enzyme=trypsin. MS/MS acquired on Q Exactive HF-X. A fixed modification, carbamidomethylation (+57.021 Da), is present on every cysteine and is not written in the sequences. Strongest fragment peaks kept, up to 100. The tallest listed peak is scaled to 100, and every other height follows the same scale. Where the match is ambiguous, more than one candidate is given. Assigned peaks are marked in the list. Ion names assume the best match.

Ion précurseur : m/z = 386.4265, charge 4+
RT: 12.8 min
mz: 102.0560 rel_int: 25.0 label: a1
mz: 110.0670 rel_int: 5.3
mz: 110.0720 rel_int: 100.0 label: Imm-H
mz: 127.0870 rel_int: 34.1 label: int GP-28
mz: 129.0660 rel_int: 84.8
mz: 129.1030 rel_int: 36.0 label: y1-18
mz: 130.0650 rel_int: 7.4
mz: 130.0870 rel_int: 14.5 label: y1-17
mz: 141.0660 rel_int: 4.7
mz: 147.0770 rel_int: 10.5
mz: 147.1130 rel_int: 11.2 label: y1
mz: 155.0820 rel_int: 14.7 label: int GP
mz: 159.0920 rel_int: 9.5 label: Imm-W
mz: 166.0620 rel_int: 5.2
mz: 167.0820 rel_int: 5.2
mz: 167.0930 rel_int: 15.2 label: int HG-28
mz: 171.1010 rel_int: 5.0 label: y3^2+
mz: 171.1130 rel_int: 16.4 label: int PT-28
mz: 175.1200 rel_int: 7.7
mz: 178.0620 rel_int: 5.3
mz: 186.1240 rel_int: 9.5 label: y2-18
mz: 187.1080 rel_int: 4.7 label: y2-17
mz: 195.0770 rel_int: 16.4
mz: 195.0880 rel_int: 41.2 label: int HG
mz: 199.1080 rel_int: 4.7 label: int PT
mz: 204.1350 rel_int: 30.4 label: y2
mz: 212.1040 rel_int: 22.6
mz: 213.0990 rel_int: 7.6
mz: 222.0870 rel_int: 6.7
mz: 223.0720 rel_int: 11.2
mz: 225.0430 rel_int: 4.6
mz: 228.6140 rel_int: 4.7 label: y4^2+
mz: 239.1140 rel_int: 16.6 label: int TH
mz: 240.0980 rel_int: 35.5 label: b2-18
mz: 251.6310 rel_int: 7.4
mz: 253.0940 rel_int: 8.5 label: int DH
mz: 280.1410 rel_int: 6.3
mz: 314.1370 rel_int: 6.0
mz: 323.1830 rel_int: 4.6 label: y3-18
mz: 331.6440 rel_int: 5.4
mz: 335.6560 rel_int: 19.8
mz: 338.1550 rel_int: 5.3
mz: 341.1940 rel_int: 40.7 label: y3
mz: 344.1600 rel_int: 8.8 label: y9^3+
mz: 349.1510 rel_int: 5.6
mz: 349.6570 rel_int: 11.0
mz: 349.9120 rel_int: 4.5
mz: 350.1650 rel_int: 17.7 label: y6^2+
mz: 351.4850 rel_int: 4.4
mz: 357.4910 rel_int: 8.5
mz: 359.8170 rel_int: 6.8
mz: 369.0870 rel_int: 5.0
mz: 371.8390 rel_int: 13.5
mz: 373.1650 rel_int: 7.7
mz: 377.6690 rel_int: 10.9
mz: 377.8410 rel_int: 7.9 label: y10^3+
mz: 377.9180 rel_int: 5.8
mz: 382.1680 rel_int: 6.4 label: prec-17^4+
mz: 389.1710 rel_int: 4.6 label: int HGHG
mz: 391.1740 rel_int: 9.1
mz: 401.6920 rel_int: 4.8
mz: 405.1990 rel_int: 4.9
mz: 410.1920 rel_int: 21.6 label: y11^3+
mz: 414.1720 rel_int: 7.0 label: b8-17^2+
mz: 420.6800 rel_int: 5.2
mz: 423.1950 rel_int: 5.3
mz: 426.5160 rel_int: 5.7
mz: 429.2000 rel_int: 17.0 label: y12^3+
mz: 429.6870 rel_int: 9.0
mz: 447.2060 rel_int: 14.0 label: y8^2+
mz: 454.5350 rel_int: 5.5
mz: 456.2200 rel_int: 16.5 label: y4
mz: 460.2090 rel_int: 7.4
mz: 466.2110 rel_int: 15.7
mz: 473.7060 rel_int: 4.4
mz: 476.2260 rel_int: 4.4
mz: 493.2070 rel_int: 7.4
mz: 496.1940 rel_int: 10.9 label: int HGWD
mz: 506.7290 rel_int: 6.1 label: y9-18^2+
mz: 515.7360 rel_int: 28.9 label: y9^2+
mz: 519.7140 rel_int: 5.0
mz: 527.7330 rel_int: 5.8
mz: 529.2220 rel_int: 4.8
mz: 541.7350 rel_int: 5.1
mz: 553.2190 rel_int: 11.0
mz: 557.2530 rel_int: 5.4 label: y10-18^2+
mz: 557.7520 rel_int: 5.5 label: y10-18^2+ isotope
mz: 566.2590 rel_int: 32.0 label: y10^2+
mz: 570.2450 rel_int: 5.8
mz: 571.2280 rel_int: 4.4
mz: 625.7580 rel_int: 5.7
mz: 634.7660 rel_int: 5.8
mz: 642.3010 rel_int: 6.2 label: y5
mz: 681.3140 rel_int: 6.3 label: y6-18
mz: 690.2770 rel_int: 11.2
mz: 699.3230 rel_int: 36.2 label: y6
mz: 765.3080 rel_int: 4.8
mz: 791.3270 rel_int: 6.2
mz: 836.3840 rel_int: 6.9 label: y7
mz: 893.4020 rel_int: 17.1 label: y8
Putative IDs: {"EQGPTHGHGWDHGK": "99%"}
Mods: none
Formula: C66H91N23O21
Calculated monoisotopic mass: 1541.6760 Da
Matched intensity: 60%
Bond coverage: 12 of 13
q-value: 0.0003
Precursor neutral mass: 1541.677 Da
Residues whose order the peaks leave open: E1-Q2